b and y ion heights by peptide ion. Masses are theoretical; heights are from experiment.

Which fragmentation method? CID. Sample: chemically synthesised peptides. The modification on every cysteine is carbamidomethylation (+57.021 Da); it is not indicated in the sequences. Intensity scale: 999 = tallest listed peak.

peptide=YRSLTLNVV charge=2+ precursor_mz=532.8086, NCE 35
<mz>217.155</mz><i>34</i>(y2+) <mz>311.171</mz><i>1</i>(b5++) <mz>320.172</mz><i>24</i>(b2+) <mz>331.198</mz><i>21</i>(y3+) <mz>407.204</mz><i>11</i>(b3+)
<mz>424.735</mz><i>65</i>(b7++) <mz>444.282</mz><i>22</i>(y4+) <mz>451.277</mz><i>104</i>(y8++) <mz>474.269</mz><i>999</i>(b8++) <mz>520.288</mz><i>27</i>(b4+)
<mz>545.329</mz><i>12</i>(y5+) <mz>621.336</mz><i>42</i>(b5+) <mz>658.413</mz><i>3</i>(y6+) <mz>734.420</mz><i>91</i>(b6+) <mz>745.445</mz><i>16</i>(y7+)
<mz>848.462</mz><i>180</i>(b7+) <mz>901.547</mz><i>1</i>(y8+) <mz>947.531</mz><i>110</i>(b8+)

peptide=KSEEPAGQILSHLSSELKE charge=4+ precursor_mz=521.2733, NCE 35
<mz>148.060</mz><i>4</i>(y1+) <mz>173.092</mz><i>1</i>(b3++) <mz>195.123</mz><i>2</i>(y3++) <mz>216.134</mz><i>4</i>(b2+) <mz>276.155</mz><i>18</i>(y2+)
<mz>286.140</mz><i>77</i>(b5++) <mz>303.161</mz><i>22</i>(y5++) <mz>314.835</mz><i>1</i>(y8+++) <mz>321.658</mz><i>103</i>(b6++) <mz>343.845</mz><i>1</i>(y9+++)
<mz>345.177</mz><i>15</i>(b3+) <mz>350.169</mz><i>61</i>(b7++) <mz>381.540</mz><i>22</i>(y10+++) <mz>389.239</mz><i>57</i>(y3+) <mz>403.219</mz><i>10</i>(y7++)
<mz>414.198</mz><i>374</i>(b8++) <mz>419.235</mz><i>220</i>(y11+++) <mz>426.554</mz><i>9</i>(b12+++) <mz>461.921</mz><i>171</i>(y12+++) <mz>464.249</mz><i>15</i>(b13+++)
<mz>470.740</mz><i>435</i>(b9++) <mz>471.748</mz><i>267</i>(y8++) <mz>474.219</mz><i>183</i>(b4+) <mz>504.607</mz><i>16</i>(y14+++) <mz>515.264</mz><i>7</i>(y9++)
<mz>527.282</mz><i>28</i>(b10++) <mz>536.958</mz><i>148</i>(y15+++) <mz>565.285</mz><i>19</i>(b16+++) <mz>570.798</mz><i>49</i>(b11++) <mz>571.272</mz><i>49</i>(b5+)
<mz>571.806</mz><i>999</i>(y10++) <mz>605.314</mz><i>84</i>(y5+) <mz>622.986</mz><i>11</i>(y17+++) <mz>639.328</mz><i>92</i>(b12++) <mz>642.309</mz><i>245</i>(b6+)
<mz>651.997</mz><i>24</i>(y18+++) <mz>692.346</mz><i>116</i>(y6+) <mz>692.378</mz><i>116</i>(y12++) <mz>695.870</mz><i>50</i>(b13++) <mz>699.331</mz><i>89</i>(b7+)
<mz>720.888</mz><i>373</i>(y13++) <mz>739.386</mz><i>51</i>(b14++) <mz>756.407</mz><i>43</i>(y14++) <mz>782.902</mz><i>12</i>(b15++) <mz>805.430</mz><i>46</i>(y7+)
<mz>827.389</mz><i>195</i>(b8+) <mz>847.423</mz><i>17</i>(b16++) <mz>869.455</mz><i>4</i>(y16++) <mz>903.965</mz><i>82</i>(b17++) <mz>940.473</mz><i>20</i>(b9+)
<mz>942.489</mz><i>4</i>(y8+) <mz>1029.521</mz><i>2</i>(y9+) <mz>1053.557</mz><i>1</i>(b10+) <mz>1142.605</mz><i>1</i>(y10+)

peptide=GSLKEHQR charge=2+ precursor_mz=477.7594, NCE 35
<mz>175.119</mz><i>139</i>(y1+) <mz>258.145</mz><i>67</i>(b3+) <mz>285.143</mz><i>35</i>(y4++) <mz>303.178</mz><i>160</i>(y2+) <mz>349.191</mz><i>303</i>(y5++)
<mz>386.240</mz><i>63</i>(b4+) <mz>405.733</mz><i>348</i>(y6++) <mz>440.236</mz><i>504</i>(y3+) <mz>449.249</mz><i>999</i>(y7++) <mz>515.282</mz><i>126</i>(b5+)
<mz>569.279</mz><i>716</i>(y4+) <mz>652.341</mz><i>140</i>(b6+) <mz>697.374</mz><i>227</i>(y5+) <mz>780.400</mz><i>107</i>(b7+) <mz>810.458</mz><i>30</i>(y6+)
<mz>897.490</mz><i>1</i>(y7+)

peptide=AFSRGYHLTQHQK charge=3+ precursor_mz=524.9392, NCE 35
<mz>206.619</mz><i>1</i>(y3++) <mz>219.113</mz><i>12</i>(b2+) <mz>260.137</mz><i>2</i>(b5++) <mz>275.171</mz><i>46</i>(y2+) <mz>306.145</mz><i>3</i>(b3+)
<mz>321.172</mz><i>14</i>(y5++) <mz>341.669</mz><i>2</i>(b6++) <mz>377.714</mz><i>87</i>(y6++) <mz>410.198</mz><i>508</i>(b7++) <mz>412.230</mz><i>65</i>(y3+)
<mz>446.243</mz><i>47</i>(y7++) <mz>462.246</mz><i>19</i>(b4+) <mz>466.741</mz><i>224</i>(b8++) <mz>517.264</mz><i>184</i>(b9++) <mz>519.267</mz><i>999</i>(b5+)
<mz>527.775</mz><i>2</i>(y8++) <mz>540.289</mz><i>43</i>(y4+) <mz>556.286</mz><i>17</i>(y9++) <mz>581.294</mz><i>39</i>(b10++) <mz>634.336</mz><i>11</i>(y10++)
<mz>641.337</mz><i>427</i>(y5+) <mz>649.823</mz><i>313</i>(b11++) <mz>677.852</mz><i>144</i>(y11++) <mz>682.331</mz><i>72</i>(b6+) <mz>713.852</mz><i>388</i>(b12++)
<mz>751.387</mz><i>30</i>(y12++) <mz>754.421</mz><i>174</i>(y6+) <mz>819.390</mz><i>140</i>(b7+) <mz>891.480</mz><i>8</i>(y7+) <mz>932.474</mz><i>17</i>(b8+)
<mz>1033.521</mz><i>8</i>(b9+) <mz>1054.543</mz><i>1</i>(y8+) <mz>1111.564</mz><i>1</i>(y9+) <mz>1161.580</mz><i>29</i>(b10+)

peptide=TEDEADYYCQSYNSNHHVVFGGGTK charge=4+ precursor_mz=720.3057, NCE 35
<mz>231.098</mz><i>220</i>(b2+) <mz>248.160</mz><i>1</i>(y2+) <mz>305.182</mz><i>2</i>(y3+) <mz>333.184</mz><i>1</i>(y7++) <mz>346.124</mz><i>95</i>(b3+)
<mz>346.854</mz><i>21</i>(y10+++) <mz>362.203</mz><i>4</i>(y4+) <mz>419.225</mz><i>16</i>(y5+) <mz>451.248</mz><i>18</i>(y9++) <mz>475.167</mz><i>69</i>(b4+)
<mz>506.248</mz><i>14</i>(y14+++) <mz>519.778</mz><i>28</i>(y10++) <mz>535.259</mz><i>11</i>(y15+++) <mz>546.204</mz><i>62</i>(b5+) <mz>566.293</mz><i>61</i>(y6+)
<mz>620.315</mz><i>85</i>(y12++) <mz>631.288</mz><i>226</i>(y17+++) <mz>661.231</mz><i>81</i>(b6+) <mz>665.362</mz><i>51</i>(y7+) <mz>677.337</mz><i>132</i>(y13++)
<mz>685.643</mz><i>363</i>(y18+++) <mz>705.598</mz><i>24</i>(b17+++) <mz>738.620</mz><i>19</i>(b18+++) <mz>739.997</mz><i>375</i>(y19+++) <mz>758.868</mz><i>90</i>(y14++)
<mz>764.430</mz><i>19</i>(y8+) <mz>771.643</mz><i>16</i>(b19+++) <mz>802.019</mz><i>999</i>(y21+++) <mz>802.384</mz><i>999</i>(y15++) <mz>820.666</mz><i>28</i>(b20+++)
<mz>824.294</mz><i>95</i>(b7+) <mz>839.673</mz><i>111</i>(b21+++) <mz>866.414</mz><i>222</i>(y16++) <mz>877.687</mz><i>379</i>(b23+++) <mz>901.489</mz><i>24</i>(y9+)
<mz>911.370</mz><i>12</i>(b24+++) <mz>926.389</mz><i>222</i>(y24+++) <mz>946.429</mz><i>313</i>(y17++) <mz>987.358</mz><i>49</i>(b8+) <mz>989.363</mz><i>14</i>(b16++)
<mz>1027.960</mz><i>262</i>(y18++) <mz>1038.548</mz><i>7</i>(y10+) <mz>1057.893</mz><i>8</i>(b17++) <mz>1107.427</mz><i>7</i>(b18++) <mz>1109.492</mz><i>119</i>(y19++)
<mz>1147.388</mz><i>13</i>(b9+) <mz>1152.591</mz><i>3</i>(y11+) <mz>1167.006</mz><i>21</i>(y20++) <mz>1230.495</mz><i>7</i>(b20++) <mz>1259.006</mz><i>2</i>(b21++)
<mz>1275.447</mz><i>7</i>(b10+) <mz>1362.479</mz><i>4</i>(b11+) <mz>1603.761</mz><i>1</i>(y15+)

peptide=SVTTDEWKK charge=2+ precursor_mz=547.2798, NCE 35
<mz>187.108</mz><i>120</i>(b2+) <mz>275.208</mz><i>21</i>(y2+) <mz>288.155</mz><i>54</i>(b3+) <mz>353.182</mz><i>19</i>(y5++) <mz>389.203</mz><i>4</i>(b4+)
<mz>403.706</mz><i>23</i>(y6++) <mz>454.230</mz><i>999</i>(y7++) <mz>461.287</mz><i>97</i>(y3+) <mz>474.227</mz><i>3</i>(b8++) <mz>503.764</mz><i>119</i>(y8++)
<mz>504.230</mz><i>119</i>(b5+) <mz>590.330</mz><i>179</i>(y4+) <mz>633.273</mz><i>46</i>(b6+) <mz>705.357</mz><i>164</i>(y5+) <mz>806.404</mz><i>297</i>(y6+)
<mz>819.352</mz><i>42</i>(b7+) <mz>907.452</mz><i>946</i>(y7+) <mz>947.447</mz><i>34</i>(b8+) <mz>1006.520</mz><i>1</i>(y8+)

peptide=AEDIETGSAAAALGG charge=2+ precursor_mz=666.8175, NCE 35
<mz>201.087</mz><i>33</i>(b2+) <mz>246.145</mz><i>110</i>(y3+) <mz>316.114</mz><i>110</i>(b3+) <mz>317.182</mz><i>154</i>(y4+) <mz>388.219</mz><i>192</i>(y5+)
<mz>429.198</mz><i>243</i>(b4+) <mz>459.256</mz><i>249</i>(y6+) <mz>530.293</mz><i>592</i>(y7+) <mz>558.241</mz><i>718</i>(b5+) <mz>617.325</mz><i>153</i>(y8+)
<mz>659.288</mz><i>98</i>(b6+) <mz>674.347</mz><i>95</i>(y9+) <mz>716.310</mz><i>133</i>(b7+) <mz>775.394</mz><i>999</i>(y10+) <mz>803.342</mz><i>434</i>(b8+)
<mz>874.379</mz><i>259</i>(b9+) <mz>904.437</mz><i>351</i>(y11+) <mz>945.416</mz><i>330</i>(b10+) <mz>1016.453</mz><i>394</i>(b11+) <mz>1017.521</mz><i>204</i>(y12+)
<mz>1087.490</mz><i>643</i>(b12+) <mz>1132.548</mz><i>11</i>(y13+) <mz>1200.574</mz><i>144</i>(b13+)

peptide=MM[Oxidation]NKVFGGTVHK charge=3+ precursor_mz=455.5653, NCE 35
<mz>147.113</mz><i>59</i>(y1+) <mz>242.648</mz><i>15</i>(y4++) <mz>261.114</mz><i>2</i>(b4++) <mz>271.158</mz><i>47</i>(y5++) <mz>279.083</mz><i>148</i>(b2+)
<mz>284.172</mz><i>86</i>(y2+) <mz>299.669</mz><i>156</i>(y6++) <mz>310.648</mz><i>145</i>(b5++) <mz>373.203</mz><i>532</i>(y7++) <mz>383.240</mz><i>48</i>(y3+)
<mz>384.183</mz><i>367</i>(b6++) <mz>393.126</mz><i>41</i>(b3+) <mz>412.693</mz><i>186</i>(b7++) <mz>422.737</mz><i>224</i>(y8++) <mz>441.204</mz><i>107</i>(b8++)
<mz>484.288</mz><i>70</i>(y4+) <mz>486.785</mz><i>50</i>(y9++) <mz>491.728</mz><i>32</i>(b9++) <mz>521.221</mz><i>212</i>(b4+) <mz>541.262</mz><i>224</i>(b10++)
<mz>541.309</mz><i>224</i>(y5+) <mz>543.806</mz><i>755</i>(y10++) <mz>598.331</mz><i>720</i>(y6+) <mz>609.792</mz><i>668</i>(b11++) <mz>617.324</mz><i>999</i>(y11++)
<mz>620.289</mz><i>426</i>(b5+) <mz>745.399</mz><i>314</i>(y7+) <mz>767.358</mz><i>109</i>(b6+) <mz>824.379</mz><i>35</i>(b7+) <mz>844.468</mz><i>26</i>(y8+)
<mz>881.401</mz><i>7</i>(b8+) <mz>982.448</mz><i>3</i>(b9+) <mz>1081.517</mz><i>45</i>(b10+)

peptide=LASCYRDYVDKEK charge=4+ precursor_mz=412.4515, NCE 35
<mz>135.422</mz><i>1</i>(y3+++) <mz>147.113</mz><i>5</i>(y1+) <mz>173.764</mz><i>1</i>(y4+++) <mz>185.128</mz><i>48</i>(b2+) <mz>202.629</mz><i>8</i>(y3++)
<mz>260.142</mz><i>2</i>(y4++) <mz>261.141</mz><i>1</i>(y6+++) <mz>272.160</mz><i>2</i>(b3+) <mz>276.155</mz><i>5</i>(y2+) <mz>299.484</mz><i>1</i>(y7+++)
<mz>309.676</mz><i>3</i>(y5++) <mz>351.517</mz><i>3</i>(y8+++) <mz>376.181</mz><i>1</i>(b6++) <mz>391.208</mz><i>64</i>(y6++) <mz>404.250</mz><i>14</i>(y3+)
<mz>405.872</mz><i>7</i>(y9+++) <mz>432.191</mz><i>1</i>(b4+) <mz>433.695</mz><i>11</i>(b7++) <mz>448.722</mz><i>2</i>(y7++) <mz>457.884</mz><i>1</i>(b11+++)
<mz>459.215</mz><i>26</i>(y10+++) <mz>488.226</mz><i>999</i>(y11+++) <mz>500.898</mz><i>11</i>(b12+++) <mz>511.905</mz><i>698</i>(y12+++) <mz>515.227</mz><i>10</i>(b8++)
<mz>519.277</mz><i>34</i>(y4+) <mz>526.772</mz><i>7</i>(y8++) <mz>595.254</mz><i>1</i>(b5+) <mz>608.304</mz><i>45</i>(y9++) <mz>618.346</mz><i>8</i>(y5+)
<mz>622.274</mz><i>4</i>(b10++) <mz>686.322</mz><i>2</i>(b11++) <mz>688.319</mz><i>37</i>(y10++) <mz>731.835</mz><i>13</i>(y11++) <mz>751.356</mz><i>1</i>(b6+)
<mz>767.354</mz><i>1</i>(y12++) <mz>781.409</mz><i>2</i>(y6+) <mz>866.383</mz><i>1</i>(b7+) <mz>896.436</mz><i>1</i>(y7+) <mz>1029.446</mz><i>1</i>(b8+)
<mz>1052.537</mz><i>1</i>(y8+)

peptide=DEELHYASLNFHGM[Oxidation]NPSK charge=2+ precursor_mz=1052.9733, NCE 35
<mz>331.198</mz><i>95</i>(y3+) <mz>374.119</mz><i>80</i>(b3+) <mz>445.241</mz><i>71</i>(y4+) <mz>487.203</mz><i>41</i>(b4+) <mz>524.237</mz><i>5</i>(y9++)
<mz>592.276</mz><i>44</i>(y5+) <mz>624.262</mz><i>526</i>(b5+) <mz>624.296</mz><i>526</i>(y11++) <mz>649.297</mz><i>314</i>(y6+) <mz>659.814</mz><i>10</i>(y12++)
<mz>660.299</mz><i>15</i>(b11++) <mz>728.828</mz><i>18</i>(b12++) <mz>741.346</mz><i>73</i>(y13++) <mz>757.339</mz><i>17</i>(b13++) <mz>786.356</mz><i>280</i>(y7+)
<mz>787.326</mz><i>852</i>(b6+) <mz>809.875</mz><i>412</i>(y14++) <mz>858.363</mz><i>700</i>(b7+) <mz>866.417</mz><i>417</i>(y15++) <mz>887.878</mz><i>213</i>(b15++)
<mz>930.939</mz><i>204</i>(y16++) <mz>933.425</mz><i>236</i>(y8+) <mz>936.404</mz><i>87</i>(b16++) <mz>945.395</mz><i>236</i>(b8+) <mz>979.921</mz><i>257</i>(b17++)
<mz>995.460</mz><i>573</i>(y17++) <mz>1058.479</mz><i>60</i>(b9+) <mz>1160.552</mz><i>258</i>(y10+) <mz>1172.522</mz><i>222</i>(b10+) <mz>1247.584</mz><i>681</i>(y11+)
<mz>1318.621</mz><i>999</i>(y12+) <mz>1319.590</mz><i>604</i>(b11+) <mz>1456.649</mz><i>357</i>(b12+) <mz>1481.684</mz><i>718</i>(y13+) <mz>1513.671</mz><i>80</i>(b13+)
<mz>1618.743</mz><i>130</i>(y14+) <mz>1660.706</mz><i>91</i>(b14+) <mz>1731.827</mz><i>24</i>(y15+) <mz>1774.749</mz><i>169</i>(b15+) <mz>1871.802</mz><i>2</i>(b16+)
<mz>1958.834</mz><i>1</i>(b17+)